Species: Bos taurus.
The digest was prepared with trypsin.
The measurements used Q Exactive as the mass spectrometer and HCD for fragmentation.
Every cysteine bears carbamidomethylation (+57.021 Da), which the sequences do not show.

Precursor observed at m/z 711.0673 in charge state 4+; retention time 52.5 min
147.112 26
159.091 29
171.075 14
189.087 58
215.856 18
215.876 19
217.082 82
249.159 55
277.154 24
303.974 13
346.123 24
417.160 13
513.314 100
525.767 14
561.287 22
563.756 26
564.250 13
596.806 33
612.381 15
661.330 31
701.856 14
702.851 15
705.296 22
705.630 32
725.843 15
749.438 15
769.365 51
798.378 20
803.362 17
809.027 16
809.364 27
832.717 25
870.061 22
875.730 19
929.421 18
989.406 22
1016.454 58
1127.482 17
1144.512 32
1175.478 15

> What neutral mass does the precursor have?
2840.240 Da; that is (m/z − 1.00728) times 4.

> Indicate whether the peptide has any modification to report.
No, there is none to report.

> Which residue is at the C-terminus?
Arginine, i.e. R.

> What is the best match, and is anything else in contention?
- SEEAAEKDEWESEEAADGEHVPLAGR, 99%

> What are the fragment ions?
ion	m/z
immonium W	159.091
a2	189.087
b2	217.082
b3	346.123
b4	417.160
y5	513.314
y10^2	525.767
y11^2	561.287
y12^2	596.806
y6	612.381
y13^2	661.330
y14^2	725.843
y7	749.438
y15^2	769.365
y22^3	809.027
y22^3 13C	809.364
y23^3	832.717
y24^3	875.730
b9	989.406
b10	1175.478

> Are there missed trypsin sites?
1, namely after K7.

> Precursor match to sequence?
The calculated m/z equals 711.0666; accordingly, the error equals +1.0 ppm.

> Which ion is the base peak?
At m/z 513.314: y5, corresponding to the last 5 residues (PLAGR), charge 1+.

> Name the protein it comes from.
Junctional sarcoplasmic reticulum protein 1 (JSRP1, Q2YDF7), residues 210 to 235.